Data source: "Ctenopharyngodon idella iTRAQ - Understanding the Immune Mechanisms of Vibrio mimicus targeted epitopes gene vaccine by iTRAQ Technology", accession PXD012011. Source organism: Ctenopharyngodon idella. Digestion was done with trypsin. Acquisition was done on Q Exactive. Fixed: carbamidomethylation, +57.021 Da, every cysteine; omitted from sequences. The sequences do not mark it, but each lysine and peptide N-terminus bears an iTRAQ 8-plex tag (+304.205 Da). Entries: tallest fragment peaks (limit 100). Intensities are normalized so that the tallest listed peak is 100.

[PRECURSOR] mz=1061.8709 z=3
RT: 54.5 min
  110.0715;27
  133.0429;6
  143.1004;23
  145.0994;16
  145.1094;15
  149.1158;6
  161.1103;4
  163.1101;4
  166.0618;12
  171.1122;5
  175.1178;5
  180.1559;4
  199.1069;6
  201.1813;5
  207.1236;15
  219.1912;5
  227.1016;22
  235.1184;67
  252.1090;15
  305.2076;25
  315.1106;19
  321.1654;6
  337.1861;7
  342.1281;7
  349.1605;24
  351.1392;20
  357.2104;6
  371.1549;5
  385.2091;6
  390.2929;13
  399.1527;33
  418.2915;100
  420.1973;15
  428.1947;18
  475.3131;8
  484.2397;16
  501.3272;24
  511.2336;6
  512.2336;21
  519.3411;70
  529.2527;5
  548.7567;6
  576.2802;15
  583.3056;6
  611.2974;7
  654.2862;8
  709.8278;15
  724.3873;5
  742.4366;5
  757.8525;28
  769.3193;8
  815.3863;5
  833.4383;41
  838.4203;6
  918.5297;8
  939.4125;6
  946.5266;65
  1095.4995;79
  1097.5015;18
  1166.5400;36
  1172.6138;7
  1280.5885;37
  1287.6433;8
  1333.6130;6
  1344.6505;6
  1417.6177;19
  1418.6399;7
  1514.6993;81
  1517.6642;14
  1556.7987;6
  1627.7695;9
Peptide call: ITPGCLPEN[Deamidated]GLVLPHNAPCYVTGWGR
Estimated confidence: 98%
Elemental formula: C135[13C]7H219N38[15N]O40S2
Monoisotopic mass: 3182.5948 Da
Precursor mass error: -1.2 ppm
Matched intensity: 74%
Source protein: pancreatic elastase II (Ela1, B2ZA48)
Species: Ctenopharyngodon idella
Precursor neutral mass: 3182.591 Da
Order not shown by the fragments: P3-C5, P7-E8, L11-V12, P18-C19, Y20-V21, T22-G25
Peak annotations:
110.0715 imm(H)
133.0429 imm(C(cam))
171.1122 internal GL
175.1178 y1
199.1069 internal TP
207.1236 internal PH-28
227.1016 internal PE
235.1184 internal PH
252.1090 internal HN
315.1106 internal PGC
342.1281 internal PEN[Deamidated]
349.1605 internal PHN
390.2929 a1
418.2915 b1
420.1973 internal PHNA
428.1947 internal PGCL
501.3272 b2-18
512.2336 internal PEN[Deamidated]GL
519.3411 b2
576.2802 y5
611.2974 internal PEN[Deamidated]GLV
654.2862 internal PGCLPE
757.8525 y13^2+
833.4383 b5
838.4203 y7
918.5297 a6
946.5266 b6
1095.4995 y9
1166.5400 y10
1172.6138 b8
1280.5885 y11
1287.6433 b9
1344.6505 b10
1417.6177 y12
1514.6993 y13
1556.7987 b12
1627.7695 y14